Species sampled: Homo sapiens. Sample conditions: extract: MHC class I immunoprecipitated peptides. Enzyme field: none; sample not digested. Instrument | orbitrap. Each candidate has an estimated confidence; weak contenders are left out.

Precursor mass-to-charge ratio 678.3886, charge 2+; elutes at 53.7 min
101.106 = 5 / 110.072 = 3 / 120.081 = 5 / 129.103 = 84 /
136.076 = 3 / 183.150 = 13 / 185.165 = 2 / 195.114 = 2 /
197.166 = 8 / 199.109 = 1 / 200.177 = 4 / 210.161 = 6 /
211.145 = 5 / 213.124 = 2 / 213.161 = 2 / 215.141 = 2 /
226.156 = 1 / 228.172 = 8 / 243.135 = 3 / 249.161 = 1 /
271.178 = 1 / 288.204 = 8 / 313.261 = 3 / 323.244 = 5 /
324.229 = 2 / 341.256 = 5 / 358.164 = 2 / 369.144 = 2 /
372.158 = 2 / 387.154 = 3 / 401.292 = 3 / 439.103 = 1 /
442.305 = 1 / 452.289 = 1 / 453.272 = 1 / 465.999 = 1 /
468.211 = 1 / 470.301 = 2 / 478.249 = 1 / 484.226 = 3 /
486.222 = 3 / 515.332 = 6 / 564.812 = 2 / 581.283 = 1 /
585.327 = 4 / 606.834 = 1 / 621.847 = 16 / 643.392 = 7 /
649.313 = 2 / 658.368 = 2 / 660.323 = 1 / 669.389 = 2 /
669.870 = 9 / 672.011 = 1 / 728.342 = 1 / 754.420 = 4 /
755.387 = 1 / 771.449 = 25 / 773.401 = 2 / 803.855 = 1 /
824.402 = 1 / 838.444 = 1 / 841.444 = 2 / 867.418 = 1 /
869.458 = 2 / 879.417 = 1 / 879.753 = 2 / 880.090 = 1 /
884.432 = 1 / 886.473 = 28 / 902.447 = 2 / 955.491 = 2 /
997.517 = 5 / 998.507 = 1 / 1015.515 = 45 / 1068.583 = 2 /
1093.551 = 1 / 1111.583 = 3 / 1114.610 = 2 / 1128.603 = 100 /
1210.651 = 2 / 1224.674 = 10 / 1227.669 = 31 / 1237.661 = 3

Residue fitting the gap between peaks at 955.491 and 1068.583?
The step is 113.092; leucine or isoleucine (L/I) has residue mass 113.084 and matches it.

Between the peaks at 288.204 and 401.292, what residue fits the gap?
The gap is 113.088, which matches leucine or isoleucine (L/I), residue mass 113.084.

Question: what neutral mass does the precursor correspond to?
The neutral mass is 1354.763 Da, from (m/z − 1.00728) × 2.

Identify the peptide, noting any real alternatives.
KVLEDQQNIRL 99%

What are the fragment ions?
- 101.11: a1
- 185.17: internal-VL-CO
- 200.18: a2
- 210.16: b2-H2O
- 211.15: b2-NH3
- 213.16: internal-VL
- 215.14: internal-LE-CO
- 228.17: b2
- 243.14: internal-LE
- 271.18: y2-NH3
- 288.20: y2
- 313.26: a3
- 323.24: b3-H2O
- 324.23: b3-NH3
- 341.26: b3
- 358.16: internal-LED
- 401.29: y3
- 442.31: a4
- 452.29: b4-H2O
- 453.27: b4-NH3
- 470.30: b4
- 478.25: b8²⁺
- 486.22: internal-LEDQ
- 515.33: y4
- 564.81: y9²⁺
- 585.33: b5
- 643.39: y5
- 669.39: precursor-H2O²⁺
- 669.87: precursor-NH3²⁺
- 754.42: y6-NH3
- 771.45: y6
- 841.44: b7
- 869.46: y7-NH3
- 886.47: y7
- 955.49: b8
- 997.52: y8-H2O
- 998.51: y8-NH3
- 1015.52: y8
- 1068.58: b9
- 1111.58: y9-NH3
- 1128.60: y9
- 1210.65: y10-NH3
- 1224.67: b10
- 1227.67: y10

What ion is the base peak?
What appears at m/z 1128.603 is y9, namely the last 9 residues (LEDQQNIRL), charge 1+.